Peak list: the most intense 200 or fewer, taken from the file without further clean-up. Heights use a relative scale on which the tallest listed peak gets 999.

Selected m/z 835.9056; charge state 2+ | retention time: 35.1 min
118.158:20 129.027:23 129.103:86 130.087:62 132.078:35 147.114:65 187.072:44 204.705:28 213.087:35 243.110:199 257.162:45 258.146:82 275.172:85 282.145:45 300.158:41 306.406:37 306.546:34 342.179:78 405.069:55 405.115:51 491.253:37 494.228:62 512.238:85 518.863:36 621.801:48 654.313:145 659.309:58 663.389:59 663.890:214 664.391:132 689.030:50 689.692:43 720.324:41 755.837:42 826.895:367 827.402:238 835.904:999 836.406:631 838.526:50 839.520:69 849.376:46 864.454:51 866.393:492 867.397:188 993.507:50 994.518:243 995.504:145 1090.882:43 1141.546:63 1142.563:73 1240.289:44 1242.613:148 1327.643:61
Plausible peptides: {"Q[+0.9840]GLETFKPDYSEQK": "very high"}
Elemental formula: C74H111N17O27; Precursor error: +7.8 ppm; Intensity explained: 67%; Cleavages seen: 9 of 13; Species: Homo sapiens; Observed mass: 1669.797 Da
Interpreted peaks: 835.904: parent++, 836.406: parent++ isotope, 866.393: y7+, 826.895: parent-H2O++, 827.402: parent-H2O++ isotope, 867.397: y7+ isotope, 1242.613: y10+, 654.313: y5+, 129.103: y1-H2O+, 512.238: b5-H2O+, 275.172: y2+, 258.146: y2-NH3+, 147.114: y1+, 1141.546: y9+, 130.087: y1-NH3+, 659.309: b6-H2O+, 621.801: y10++, 849.376: y7-NH3+, 257.162: y2-H2O+, 282.145: b3-H2O+, 187.072: b2+, 300.158: b3+, 491.253: y4+, 213.087: internal PD

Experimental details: The sample is from Homo sapiens. The proteins were cleaved with trypsin. The method of fragmentation was HCD.